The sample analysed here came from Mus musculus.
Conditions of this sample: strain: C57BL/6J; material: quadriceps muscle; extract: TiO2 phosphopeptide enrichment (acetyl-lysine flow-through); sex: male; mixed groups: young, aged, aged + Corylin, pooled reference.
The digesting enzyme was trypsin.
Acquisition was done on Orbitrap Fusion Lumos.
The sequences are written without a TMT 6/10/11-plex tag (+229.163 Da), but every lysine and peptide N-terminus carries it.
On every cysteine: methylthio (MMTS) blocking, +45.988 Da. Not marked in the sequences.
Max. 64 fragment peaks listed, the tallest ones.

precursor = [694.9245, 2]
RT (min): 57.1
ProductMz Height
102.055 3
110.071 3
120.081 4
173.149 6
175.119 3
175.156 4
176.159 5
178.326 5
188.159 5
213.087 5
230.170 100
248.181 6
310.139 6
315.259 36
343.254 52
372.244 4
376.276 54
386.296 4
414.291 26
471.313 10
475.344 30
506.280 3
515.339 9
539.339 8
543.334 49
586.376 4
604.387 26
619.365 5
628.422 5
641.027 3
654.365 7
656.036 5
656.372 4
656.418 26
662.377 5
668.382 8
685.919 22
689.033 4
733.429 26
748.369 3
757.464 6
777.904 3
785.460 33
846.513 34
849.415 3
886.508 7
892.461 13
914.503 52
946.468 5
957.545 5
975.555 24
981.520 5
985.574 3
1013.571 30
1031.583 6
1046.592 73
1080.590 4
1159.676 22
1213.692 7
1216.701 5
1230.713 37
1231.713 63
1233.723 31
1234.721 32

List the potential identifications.
IAQ(+0.98)LEEVK
Confidence in the match: near certain, 99%

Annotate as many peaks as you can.
102.055 is E immonium, 230.170 is intact tag, 315.259 is a1, 343.254 is b1, 376.276 is y1, 386.296 is a2, 414.291 is b2, 475.344 is y2, 515.339 is a3, 543.334 is b3, 586.376 is y3-H2O, 604.387 is y3, 628.422 is a4, 656.418 is b4, 685.919 is precursor-H2O++, 733.429 is y4, 757.464 is a5, 785.460 is b5, 846.513 is y5, 886.508 is a6, 914.503 is b6, 957.545 is y6-H2O, 975.555 is y6, 985.574 is a7, 1013.571 is b7, 1046.592 is y7